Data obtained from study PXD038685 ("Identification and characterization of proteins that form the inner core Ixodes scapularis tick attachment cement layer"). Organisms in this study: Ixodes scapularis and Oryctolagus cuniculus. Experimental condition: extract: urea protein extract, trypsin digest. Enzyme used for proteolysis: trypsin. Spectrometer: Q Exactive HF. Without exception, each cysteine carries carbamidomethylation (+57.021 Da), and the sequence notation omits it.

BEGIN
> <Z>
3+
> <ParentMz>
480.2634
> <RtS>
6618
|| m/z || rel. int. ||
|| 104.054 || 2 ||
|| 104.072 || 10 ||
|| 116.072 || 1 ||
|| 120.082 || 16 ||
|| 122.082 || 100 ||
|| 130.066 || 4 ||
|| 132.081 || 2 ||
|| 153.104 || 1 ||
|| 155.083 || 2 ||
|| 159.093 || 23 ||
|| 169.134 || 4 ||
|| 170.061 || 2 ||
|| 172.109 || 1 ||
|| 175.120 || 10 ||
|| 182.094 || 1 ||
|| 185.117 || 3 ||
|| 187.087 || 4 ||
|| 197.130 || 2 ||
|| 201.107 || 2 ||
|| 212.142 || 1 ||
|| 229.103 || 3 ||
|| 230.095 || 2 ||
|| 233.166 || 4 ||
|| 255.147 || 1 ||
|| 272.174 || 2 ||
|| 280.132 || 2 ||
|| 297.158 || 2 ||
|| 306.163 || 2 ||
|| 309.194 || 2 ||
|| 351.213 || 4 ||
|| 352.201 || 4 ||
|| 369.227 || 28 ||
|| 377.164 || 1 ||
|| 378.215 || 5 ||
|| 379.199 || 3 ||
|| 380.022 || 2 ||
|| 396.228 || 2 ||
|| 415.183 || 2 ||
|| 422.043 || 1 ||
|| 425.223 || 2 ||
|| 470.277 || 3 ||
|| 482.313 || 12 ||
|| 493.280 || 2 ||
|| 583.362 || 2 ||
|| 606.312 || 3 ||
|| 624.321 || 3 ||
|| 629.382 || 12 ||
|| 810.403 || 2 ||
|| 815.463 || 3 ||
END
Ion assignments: 369.227: y3, 159.093: imm W, 120.082: imm F, 629.382: y5, 482.313: y4, 175.120: y1, 378.215: b4-H2O, 352.201: y3-NH3, 169.134: internal PV-CO, 606.312: b6-H2O, 185.117: y3++, 815.463: y6, 379.199: b4-NH3, 229.103: internal PM, 624.321: b6, 272.174: y2, 415.183: internal PMW, 201.107: internal PM-CO, 396.228: b4, 104.054: imm M, 425.223: internal PVPM, 280.132: b3-NH3, 297.158: b3, 810.403: b7, 493.280: b5, 197.130: internal PV, 182.094: b2-H2O, 172.109: a2, 255.147: y2-NH3
Assignment: QAPVPMWFIPPR 99%
PTMs: none; Elemental formula: C70H103N17O14S; Precursor mass error: +6.4 ppm; Explained intensity: 51%; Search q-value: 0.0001; Neutral mass: 1437.768 Da; Order taken from the database: Q1-P3